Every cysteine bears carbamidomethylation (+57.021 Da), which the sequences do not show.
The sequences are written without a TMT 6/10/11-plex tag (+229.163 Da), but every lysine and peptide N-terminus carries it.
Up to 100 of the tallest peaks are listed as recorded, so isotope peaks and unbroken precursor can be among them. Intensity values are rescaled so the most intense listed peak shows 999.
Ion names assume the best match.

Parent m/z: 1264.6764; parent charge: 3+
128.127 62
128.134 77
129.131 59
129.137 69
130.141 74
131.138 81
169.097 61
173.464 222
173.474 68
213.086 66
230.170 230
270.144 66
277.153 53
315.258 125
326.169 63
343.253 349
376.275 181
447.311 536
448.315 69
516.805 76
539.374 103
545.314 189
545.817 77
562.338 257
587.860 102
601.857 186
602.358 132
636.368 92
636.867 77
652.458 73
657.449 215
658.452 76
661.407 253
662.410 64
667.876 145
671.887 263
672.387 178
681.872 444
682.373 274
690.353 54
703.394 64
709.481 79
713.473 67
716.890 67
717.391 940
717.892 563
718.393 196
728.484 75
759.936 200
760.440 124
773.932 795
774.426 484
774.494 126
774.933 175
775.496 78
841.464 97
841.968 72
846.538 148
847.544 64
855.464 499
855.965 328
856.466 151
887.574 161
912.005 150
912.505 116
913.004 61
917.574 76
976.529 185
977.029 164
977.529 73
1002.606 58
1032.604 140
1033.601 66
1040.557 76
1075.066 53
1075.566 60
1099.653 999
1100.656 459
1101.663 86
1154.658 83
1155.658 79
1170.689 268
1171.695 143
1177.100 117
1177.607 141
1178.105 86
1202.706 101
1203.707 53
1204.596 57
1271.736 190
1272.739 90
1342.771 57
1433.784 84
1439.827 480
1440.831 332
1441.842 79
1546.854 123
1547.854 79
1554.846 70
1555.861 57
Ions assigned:
- 376.275: y1
- 447.311: y2
- 562.338: y3
- 661.407: y4
- 774.494: y5
- 887.574: y6
- 1002.606: y7
- 1099.653: y8
- 1170.689: y9
- 1271.736: y10
- 636.368: y10++
- 1342.771: y11
- 671.887: y11++
- 1439.827: y12
- 1554.846: y13
- 343.253: b1
- 539.374: b3
- 652.458: b4
- 709.481: b5
- 846.538: b6
- 917.574: b7
- 1032.604: b8
- 516.805: b8++
- 545.314: b9++
- 1202.706: b10
- 601.857: b10++
- 681.872: b11++
- 1433.784: b12
- 717.391: b12++
- 1546.854: b13
- 773.932: b13++
- 855.464: b14++
- 912.005: b15++
- 976.529: b16++
- 1040.557: b17++
- 1177.100: b20++
- 1075.066: b18-H2O++
- 315.258: a1
- 169.097: internal PA
- 213.086: internal DP
- 270.144: internal PAT
- 277.153: internal IY
- 326.169: internal PDI
- 230.170: cleaved tag
- 128.127: tag reporter
- 128.134: tag reporter
- 129.131: tag reporter
- 129.137: tag reporter
- 130.141: tag reporter
- 131.138: tag reporter
- 448.315: y2 13C
- 545.817: b9++ 13C
- 602.358: b10++ 13C
- 636.867: y10++ 13C
- 662.410: y4 13C
- 672.387: y11++ 13C
- 682.373: b11++ 13C
- 717.892: b12++ 13C
- 718.393: b12++ 13C2
- 775.496: y5 13C
- 847.544: b6 13C
- 855.965: b14++ 13C
- 856.466: b14++ 13C2
- 912.505: b15++ 13C
- 913.004: b15++ 13C2
- 977.029: b16++ 13C
- 977.529: b16++ 13C2
- 1033.601: b8 13C
- 1075.566: b18-H2O++ 13C
- 1100.656: y8 13C
- 1101.663: y8 13C2
- 1171.695: y9 13C
- 1177.607: b20++ 13C
- 1178.105: b20++ 13C2
- 1203.707: b10 13C
- 1272.739: y10 13C
- 1440.831: y12 13C
- 1441.842: y12 13C2
- 1547.854: b13 13C
- 1555.861: y13 13C
Proposed peptides:
1) IPVLGHADGLCAIYLEQSADPATAPDIIVDAK (almost certain, 99%)
Mods: only the fixed ones | Chemical formula: C164[13C]8H277N39[15N]2O52S | Calculated mass: 3791.0221 Da | Explained intensity: 85% | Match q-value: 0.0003 | Source protein: glutamate-5-semialdehyde dehydrogenase (CTHT_0051500, G0SDE5) | Order not shown by the fragments: P2-V3, S18-A19

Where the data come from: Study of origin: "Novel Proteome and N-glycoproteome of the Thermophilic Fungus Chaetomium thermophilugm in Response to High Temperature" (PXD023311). The sample analysed here came from Thermochaetoides thermophila. Mycelium ground in liquid nitrogen, phenol extraction, trypsin digestion, TMT-10plex labelling, high-pH reversed-phase fractionation; HILIC glycopeptide enrichment with PNGase F deglycosylation; nanoLC-MS/MS data-dependent acquisition on Orbitrap. Sample conditions: strain: CGMCC 3.17990; material: mycelium; medium: CCM medium; time: 3 days growth; temperature: 30, 50 and 55 °C mixed in one TMT set; fraction: 1. Proteolysis: trypsin. Acquisition details: instrument Q Exactive Plus, fragmentation HCD.